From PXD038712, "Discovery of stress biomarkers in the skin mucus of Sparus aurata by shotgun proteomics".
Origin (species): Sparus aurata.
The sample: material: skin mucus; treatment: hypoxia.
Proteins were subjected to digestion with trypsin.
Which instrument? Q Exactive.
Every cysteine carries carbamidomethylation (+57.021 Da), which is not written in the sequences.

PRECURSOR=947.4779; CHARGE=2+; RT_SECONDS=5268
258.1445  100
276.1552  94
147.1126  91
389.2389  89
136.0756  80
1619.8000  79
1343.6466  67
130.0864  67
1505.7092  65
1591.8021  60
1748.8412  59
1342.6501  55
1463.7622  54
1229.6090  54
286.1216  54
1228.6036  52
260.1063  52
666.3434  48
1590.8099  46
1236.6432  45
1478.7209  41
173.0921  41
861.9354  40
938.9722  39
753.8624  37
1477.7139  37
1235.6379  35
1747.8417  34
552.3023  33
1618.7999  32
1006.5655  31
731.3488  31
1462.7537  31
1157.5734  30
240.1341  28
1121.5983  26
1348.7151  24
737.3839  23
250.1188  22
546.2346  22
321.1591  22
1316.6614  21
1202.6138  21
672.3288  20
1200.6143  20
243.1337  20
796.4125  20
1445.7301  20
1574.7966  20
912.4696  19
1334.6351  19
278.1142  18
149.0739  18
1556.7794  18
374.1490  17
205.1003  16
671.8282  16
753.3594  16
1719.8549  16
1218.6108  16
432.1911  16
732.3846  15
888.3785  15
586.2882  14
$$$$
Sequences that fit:
#1 ATMQNLNDRLANYLEK [high]
Modified residues: none
Chemical formula: C80H132N24O27S
Intensity explained: 79%
Cleavages seen: 13 of 15
Taxon: Sparus aurata
Order not fixed by the main ion series: A1-T2, R9-L10
Ion assignments:
130.09 y1-NH3
136.08 imm(Y)
147.11 y1
173.09 b2
243.13 internal LE
250.12 internal NY-CO
258.14 y2-H2O
260.11 internal MQ
276.16 y2
278.11 internal NY
286.12 b3-H2O
374.15 internal MQN
389.24 y3
432.19 b4
546.23 b5
552.30 y4
666.34 y5
671.83 b12^2
672.33 b12^2 isotope
737.38 y6
753.36 b13^2
888.38 b8
938.97 parent-NH3^2
1006.57 y8
1121.60 y9
1157.57 b10
1200.61 a11
1218.61 y10-NH3
1228.60 b11
1229.61 b11 isotope
1235.64 y10
1236.64 y10 isotope
1342.65 b12
1343.65 b12 isotope
1348.72 y11
1445.73 y12-NH3
1462.75 y12
1477.71 a13
1478.72 a13 isotope
1505.71 b13
1590.81 y13
1591.80 y13 isotope
1618.80 b14
1719.85 a15
1747.84 b15
1748.84 b15 isotope